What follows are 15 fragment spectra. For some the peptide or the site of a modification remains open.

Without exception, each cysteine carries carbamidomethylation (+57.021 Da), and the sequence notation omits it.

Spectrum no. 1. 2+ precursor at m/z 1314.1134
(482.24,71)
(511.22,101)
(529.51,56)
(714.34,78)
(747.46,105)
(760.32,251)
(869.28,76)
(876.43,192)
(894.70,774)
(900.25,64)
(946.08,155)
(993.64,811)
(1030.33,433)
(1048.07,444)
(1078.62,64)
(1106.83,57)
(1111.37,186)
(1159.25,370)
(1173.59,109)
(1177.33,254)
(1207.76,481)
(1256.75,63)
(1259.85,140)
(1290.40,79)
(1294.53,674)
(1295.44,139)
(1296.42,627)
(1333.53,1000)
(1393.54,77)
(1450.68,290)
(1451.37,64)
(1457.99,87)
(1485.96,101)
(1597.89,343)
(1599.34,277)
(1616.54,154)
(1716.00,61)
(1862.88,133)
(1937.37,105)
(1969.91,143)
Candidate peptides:
* [Delta:H(2)C(2)]-LLEEM[Oxidation]DQEFGVSTLVEEEFGQR	85%
Mods: an acetaldehyde adduct on the N-terminus and oxidation on M5
Explained intensity: 63%
Ion assignments: 511.22 [b4], 747.46 [y6-18], 876.43 [y7-18], 894.70 [y7], 993.64 [y8], 1030.33 [b8], 1106.83 [y9], 1177.33 [b9], 1207.76 [y10], 1294.53 [y11], 1295.44 [y11 M+1], 1333.53 [b11], 1393.54 [y12], 1450.68 [y13], 1597.89 [y14], 1716.00 [b15-18], 1862.88 [b16], 1969.91 [y17]

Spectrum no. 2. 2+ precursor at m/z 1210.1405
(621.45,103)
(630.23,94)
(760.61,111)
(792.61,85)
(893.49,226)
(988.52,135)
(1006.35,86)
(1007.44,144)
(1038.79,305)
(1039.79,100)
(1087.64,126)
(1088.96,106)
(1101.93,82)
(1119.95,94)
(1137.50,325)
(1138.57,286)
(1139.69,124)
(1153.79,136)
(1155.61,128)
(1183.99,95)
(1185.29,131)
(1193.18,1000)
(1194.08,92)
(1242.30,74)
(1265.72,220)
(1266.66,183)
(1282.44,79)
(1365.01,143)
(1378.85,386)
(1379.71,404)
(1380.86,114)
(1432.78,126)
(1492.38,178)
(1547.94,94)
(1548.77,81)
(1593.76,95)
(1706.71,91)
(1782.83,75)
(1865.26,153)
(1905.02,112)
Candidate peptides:
* QLAQDTGLTILQVNNW[Trp->Kynurenin]FINAR	35%
Ion assignments: 792.61 [y6-18], 1038.79 [y8], 1039.79 [y8 M+1], 1137.50 [y9], 1138.57 [y9 M+1], 1265.72 [y10], 1266.66 [y10 M+1], 1282.44 [b12], 1378.85 [y11], 1379.71 [y11 M+1], 1782.83 [b16-17]

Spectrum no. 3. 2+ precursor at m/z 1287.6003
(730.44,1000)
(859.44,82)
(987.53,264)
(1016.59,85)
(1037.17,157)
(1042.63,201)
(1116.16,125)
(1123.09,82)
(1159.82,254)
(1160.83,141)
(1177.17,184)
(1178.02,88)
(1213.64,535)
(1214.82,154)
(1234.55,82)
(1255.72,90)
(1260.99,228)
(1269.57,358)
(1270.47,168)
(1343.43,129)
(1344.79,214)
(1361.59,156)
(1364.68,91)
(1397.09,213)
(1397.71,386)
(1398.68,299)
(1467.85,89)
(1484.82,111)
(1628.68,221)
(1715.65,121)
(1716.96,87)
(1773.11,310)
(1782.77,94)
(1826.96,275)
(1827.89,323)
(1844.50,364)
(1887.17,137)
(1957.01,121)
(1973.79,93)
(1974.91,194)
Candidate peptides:
* AVSEDVSNGSSGSPSPGDTLPW[Oxidation]NLGK	30%
* AVSEDVSNGSSGSPSPGDTLP[Oxidation]WNLGK	10%
Ion assignments (first sequence): 730.44 [y6], 859.44 [b9], 987.53 [y20^2], 1016.59 [b11-17], 1037.17 [y21^2], 1042.63 [y9-17], 1213.64 [y11], 1214.82 [y11 M+1], 1343.43 [b15-18], 1361.59 [b15], 1397.71 [y13], 1398.68 [y13 M+1], 1484.82 [y14], 1628.68 [y16], 1715.65 [y17], 1773.11 [y18], 1973.79 [y20]

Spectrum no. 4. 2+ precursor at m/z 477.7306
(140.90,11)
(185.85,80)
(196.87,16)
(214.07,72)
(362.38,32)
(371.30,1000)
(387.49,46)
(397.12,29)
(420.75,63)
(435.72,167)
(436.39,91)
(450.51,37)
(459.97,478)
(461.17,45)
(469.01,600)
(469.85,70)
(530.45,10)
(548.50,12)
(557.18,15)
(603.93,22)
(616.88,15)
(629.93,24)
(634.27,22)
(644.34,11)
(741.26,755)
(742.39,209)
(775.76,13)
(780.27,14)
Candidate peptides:
* NVPNW[Dioxidation]HR	85%
Mods: dioxidation on W5
Elemental formula: C41H59N15O12
Explained intensity: 69%
Ion assignments: 214.07 [b2], 371.30 [y5^2], 397.12 [a4], 420.75 [y6^2], 469.01 [parent-18^2], 741.26 [y5], 742.39 [y5 M+1], 780.27 [b6]

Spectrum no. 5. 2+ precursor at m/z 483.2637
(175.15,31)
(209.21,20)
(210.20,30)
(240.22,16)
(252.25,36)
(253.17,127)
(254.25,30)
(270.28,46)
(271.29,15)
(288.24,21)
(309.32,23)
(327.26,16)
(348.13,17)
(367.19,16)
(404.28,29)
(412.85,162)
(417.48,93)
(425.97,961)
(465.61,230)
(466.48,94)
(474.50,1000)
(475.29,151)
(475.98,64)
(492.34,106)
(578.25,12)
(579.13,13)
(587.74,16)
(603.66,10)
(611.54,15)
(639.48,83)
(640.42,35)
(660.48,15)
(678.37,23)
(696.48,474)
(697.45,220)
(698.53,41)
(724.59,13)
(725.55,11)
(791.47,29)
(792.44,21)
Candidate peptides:
* [Delta:H(2)C(2)]-DKGFGFIR	85%
Mods: an acetaldehyde adduct on the N-terminus
Explained intensity: 55%
Ion assignments: 175.15 [y1], 252.25 [b2-18], 253.17 [b2-17], 288.24 [y2], 309.32 [b3-18], 327.26 [b3], 412.85 [y7^2], 474.50 [parent-18^2], 492.34 [y4], 639.48 [y5], 640.42 [y5 M+1], 678.37 [b6], 696.48 [y6], 697.45 [y6 M+1], 791.47 [b7]

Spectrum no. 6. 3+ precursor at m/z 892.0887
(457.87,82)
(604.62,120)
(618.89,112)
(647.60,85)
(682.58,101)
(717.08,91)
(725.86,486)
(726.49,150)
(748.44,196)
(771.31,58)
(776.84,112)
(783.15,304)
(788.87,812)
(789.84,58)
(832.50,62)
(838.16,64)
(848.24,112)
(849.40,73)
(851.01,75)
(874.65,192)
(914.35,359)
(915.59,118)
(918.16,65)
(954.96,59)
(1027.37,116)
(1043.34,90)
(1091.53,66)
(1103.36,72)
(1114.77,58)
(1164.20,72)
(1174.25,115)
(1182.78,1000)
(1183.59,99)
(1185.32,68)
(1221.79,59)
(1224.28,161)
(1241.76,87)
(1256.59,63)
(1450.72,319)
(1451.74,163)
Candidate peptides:
* ARVANPSGNLTETYVQDRGDGM[Dioxidation]YK	30%
Ion assignments: 647.60 [b13-18^2], 682.58 [y11^2], 848.24 [y14^2], 1174.25 [b22-18^2 or y21^2], 1182.78 [b22^2], 1224.28 [y22^2]

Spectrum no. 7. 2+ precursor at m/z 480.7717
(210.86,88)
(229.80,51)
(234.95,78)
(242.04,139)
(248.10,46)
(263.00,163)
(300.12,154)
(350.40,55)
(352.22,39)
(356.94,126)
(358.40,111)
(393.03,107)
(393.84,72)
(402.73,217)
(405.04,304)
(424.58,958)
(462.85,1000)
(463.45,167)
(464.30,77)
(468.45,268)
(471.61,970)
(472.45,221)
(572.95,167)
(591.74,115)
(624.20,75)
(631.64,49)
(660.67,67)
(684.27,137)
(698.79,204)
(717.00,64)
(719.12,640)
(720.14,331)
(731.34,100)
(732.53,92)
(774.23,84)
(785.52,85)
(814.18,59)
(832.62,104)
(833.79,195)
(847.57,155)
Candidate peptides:
* LDTK[Methyl]STGPK	85%
* LKDDIQTK	5%
Mods: methylation on K4
Elemental formula: C41H73N11O15
Explained intensity: 27%
Ion assignments (first sequence): 424.58 [y8^2], 471.61 [parent-18^2], 631.64 [y6], 660.67 [b6], 847.57 [y8]

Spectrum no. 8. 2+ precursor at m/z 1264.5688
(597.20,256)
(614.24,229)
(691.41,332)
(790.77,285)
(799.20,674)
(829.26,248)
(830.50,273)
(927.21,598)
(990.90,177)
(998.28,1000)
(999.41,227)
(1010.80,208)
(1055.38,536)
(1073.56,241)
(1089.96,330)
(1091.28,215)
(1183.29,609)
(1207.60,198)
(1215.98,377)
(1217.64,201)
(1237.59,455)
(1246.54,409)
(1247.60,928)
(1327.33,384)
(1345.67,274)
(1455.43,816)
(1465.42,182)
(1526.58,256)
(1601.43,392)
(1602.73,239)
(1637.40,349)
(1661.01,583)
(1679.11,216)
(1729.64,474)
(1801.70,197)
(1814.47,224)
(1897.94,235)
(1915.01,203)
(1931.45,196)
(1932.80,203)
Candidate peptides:
* ELFIEEIQAGSQGQAGASDS[Phospho]PSAR	65%
* ELFIEEIQAGSQGQAGASDSPS[Phospho]AR	20%
Ion assignments (first sequence): 597.20 [y5], 614.24 [b5-18 or y6-98], 799.20 [y7], 829.26 [y9-98], 927.21 [y9], 998.28 [y10], 999.41 [y10 M+1], 1055.38 [b9-18], 1073.56 [b9], 1183.29 [y12], 1215.98 [parent-98^2], 1217.64 [b11], 1345.67 [b12], 1455.43 [y15], 1526.58 [y16], 1601.43 [b15], 1729.64 [b17]

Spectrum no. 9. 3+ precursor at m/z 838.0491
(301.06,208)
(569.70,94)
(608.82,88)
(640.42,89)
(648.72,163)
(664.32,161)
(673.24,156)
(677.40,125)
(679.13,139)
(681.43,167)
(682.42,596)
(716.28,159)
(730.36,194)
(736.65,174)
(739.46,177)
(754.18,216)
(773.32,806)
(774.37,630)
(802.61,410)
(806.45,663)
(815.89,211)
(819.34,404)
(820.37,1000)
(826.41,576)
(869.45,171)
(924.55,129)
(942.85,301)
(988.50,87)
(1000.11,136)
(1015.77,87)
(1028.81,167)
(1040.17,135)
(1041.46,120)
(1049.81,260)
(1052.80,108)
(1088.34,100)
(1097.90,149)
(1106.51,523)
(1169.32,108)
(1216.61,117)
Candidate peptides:
* YHLVDKEHDSAEGSHTSGQSNGR as its M+1 isotope	90%
Mods: none
Elemental formula: C102H155N35O40
Explained intensity: 25%
Ion assignments: 301.06 [b2], 569.70 [b9^2 or b15^3], 608.82 [y12^2], 648.72 [b11^2], 739.46 [b6-17], 806.45 [y8], 869.45 [y17-18^2], 942.85 [y18^2], 1000.11 [y19^2], 1040.17 [b19^2], 1049.81 [y20^2], 1169.32 [b22^2], 1216.61 [y12]

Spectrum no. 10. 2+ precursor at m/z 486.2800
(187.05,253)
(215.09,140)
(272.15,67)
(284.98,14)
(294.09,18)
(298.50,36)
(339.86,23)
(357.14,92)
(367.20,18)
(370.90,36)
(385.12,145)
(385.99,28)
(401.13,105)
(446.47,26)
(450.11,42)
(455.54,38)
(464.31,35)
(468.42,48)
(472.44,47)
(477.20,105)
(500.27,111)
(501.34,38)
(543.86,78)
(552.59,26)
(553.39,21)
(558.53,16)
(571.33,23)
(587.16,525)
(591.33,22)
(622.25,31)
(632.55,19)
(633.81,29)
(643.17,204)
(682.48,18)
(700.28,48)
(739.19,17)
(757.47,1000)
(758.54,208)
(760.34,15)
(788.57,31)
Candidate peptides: no peptide assigned

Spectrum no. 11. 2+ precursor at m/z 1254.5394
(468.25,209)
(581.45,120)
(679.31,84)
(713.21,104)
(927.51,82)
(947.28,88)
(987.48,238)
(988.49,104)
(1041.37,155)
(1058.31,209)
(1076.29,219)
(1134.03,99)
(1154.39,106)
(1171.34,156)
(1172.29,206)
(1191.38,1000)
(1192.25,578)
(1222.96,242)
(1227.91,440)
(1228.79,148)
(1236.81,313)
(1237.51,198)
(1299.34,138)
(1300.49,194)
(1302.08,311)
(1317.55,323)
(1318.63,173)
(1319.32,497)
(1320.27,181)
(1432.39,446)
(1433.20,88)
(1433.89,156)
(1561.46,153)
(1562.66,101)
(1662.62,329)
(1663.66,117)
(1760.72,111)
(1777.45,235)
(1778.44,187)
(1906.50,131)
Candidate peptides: none found

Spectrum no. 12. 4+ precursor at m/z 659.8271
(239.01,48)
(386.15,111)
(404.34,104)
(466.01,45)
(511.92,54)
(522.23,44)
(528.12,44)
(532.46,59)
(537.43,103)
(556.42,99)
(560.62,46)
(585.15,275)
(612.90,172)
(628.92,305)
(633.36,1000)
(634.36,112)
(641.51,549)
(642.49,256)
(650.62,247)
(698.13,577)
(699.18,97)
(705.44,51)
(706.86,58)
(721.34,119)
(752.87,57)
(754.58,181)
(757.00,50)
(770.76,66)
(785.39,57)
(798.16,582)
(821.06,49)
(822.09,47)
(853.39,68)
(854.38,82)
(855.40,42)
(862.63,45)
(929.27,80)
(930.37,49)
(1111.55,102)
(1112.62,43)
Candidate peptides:
* M[Oxidation]P[Oxidation]CTEDYLSLILNRLCVLHEK	70%
Ion assignments: 522.23 [b4], 532.46 [y13^3], 585.15 [y9^2], 612.90 [b10-18^2], 641.51 [y10^2], 698.13 [y11^2], 754.58 [y12^2], 785.39 [y6], 798.16 [y13^2], 854.38 [y14^2], 929.27 [b7], 930.37 [b7 M+1], 1111.55 [b9-18]

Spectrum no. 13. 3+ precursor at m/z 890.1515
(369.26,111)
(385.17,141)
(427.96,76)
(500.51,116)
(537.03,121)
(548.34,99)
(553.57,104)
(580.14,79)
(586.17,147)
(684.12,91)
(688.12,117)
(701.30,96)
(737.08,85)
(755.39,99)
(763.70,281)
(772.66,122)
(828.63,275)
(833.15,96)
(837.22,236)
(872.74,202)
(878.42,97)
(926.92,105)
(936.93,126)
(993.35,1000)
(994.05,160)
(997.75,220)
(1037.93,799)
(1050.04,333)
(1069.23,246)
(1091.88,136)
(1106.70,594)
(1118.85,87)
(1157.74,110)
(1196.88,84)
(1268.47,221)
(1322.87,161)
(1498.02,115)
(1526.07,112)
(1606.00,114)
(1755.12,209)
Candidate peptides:
* [Acetyl]-ATTAALLLEAQAATGFLVDPVRNQR	30%
Ion assignments: 369.26 [b4-18], 385.17 [y6^2], 701.30 [y12^2], 737.08 [y13^2], 772.66 [y14^2], 936.93 [y17^2], 993.35 [y18^2], 997.75 [b10], 1050.04 [y19^2], 1196.88 [b12]

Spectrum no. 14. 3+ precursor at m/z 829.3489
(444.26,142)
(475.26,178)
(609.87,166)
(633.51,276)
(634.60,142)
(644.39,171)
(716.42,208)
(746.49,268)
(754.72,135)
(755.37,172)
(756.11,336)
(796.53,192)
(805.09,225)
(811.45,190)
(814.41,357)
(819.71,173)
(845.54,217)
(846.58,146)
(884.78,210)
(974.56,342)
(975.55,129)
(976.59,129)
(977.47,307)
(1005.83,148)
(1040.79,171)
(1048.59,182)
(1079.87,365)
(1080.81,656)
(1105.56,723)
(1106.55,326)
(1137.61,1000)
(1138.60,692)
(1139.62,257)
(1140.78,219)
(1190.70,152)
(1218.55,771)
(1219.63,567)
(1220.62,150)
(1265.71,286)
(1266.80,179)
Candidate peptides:
* MCLECASAAAGGAEEEEADAERR as its M+3 isotope	30%
Ion assignments: 754.72 [b15^2], 819.71 [b16^2]

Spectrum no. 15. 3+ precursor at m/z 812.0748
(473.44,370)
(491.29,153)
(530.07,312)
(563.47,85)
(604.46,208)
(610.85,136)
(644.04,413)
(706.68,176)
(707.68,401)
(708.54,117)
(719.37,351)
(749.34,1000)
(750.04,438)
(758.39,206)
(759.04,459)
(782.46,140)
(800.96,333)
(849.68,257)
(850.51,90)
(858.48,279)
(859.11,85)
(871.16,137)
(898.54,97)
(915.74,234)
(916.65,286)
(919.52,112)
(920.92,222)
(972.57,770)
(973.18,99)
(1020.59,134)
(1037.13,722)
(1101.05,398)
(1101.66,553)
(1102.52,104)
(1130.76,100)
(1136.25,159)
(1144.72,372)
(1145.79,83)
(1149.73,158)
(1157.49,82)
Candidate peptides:
* [Delta:H(2)C(2)]-HLSDHLSELVEQTLSDLEQSK	80%
Ion assignments: 473.44 [b8^2], 491.29 [y4], 530.07 [b9^2], 604.46 [y5], 644.04 [b11^2], 707.68 [b12^2], 719.37 [y6], 758.39 [b13^2], 849.68 [b15-18^2], 858.48 [b15^2], 919.52 [y8], 972.57 [b17^2], 1020.59 [y9], 1037.13 [b18^2], 1101.05 [b19^2], 1144.72 [b20^2], 1157.49 [b10]

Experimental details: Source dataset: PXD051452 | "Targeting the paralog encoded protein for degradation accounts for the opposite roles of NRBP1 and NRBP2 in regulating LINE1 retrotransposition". The sample comes from Homo sapiens. The study asks how the paralogous pseudokinases NRBP1 and NRBP2 regulate LINE1 retrotransposition. Endogenous NRBP1/2 was immunoprecipitated from MCF-7 cells with an antibody recognising both proteins and compared with a normal rabbit IgG control, in three replicates, to define the interactome. CHAPS lysis, anti-NRBP1/2 or IgG immunoprecipitation on Protein G Dynabeads, 4–12% Bis-Tris gel, in-gel trypsin digestion; nanoLC C18 on LTQ Orbitrap XL (TOP5) or Orbitrap Elite (TOP25), data-dependent acquisition. Enzyme used for proteolysis: trypsin. MS2 resolution: low (0.5 m/z tolerance).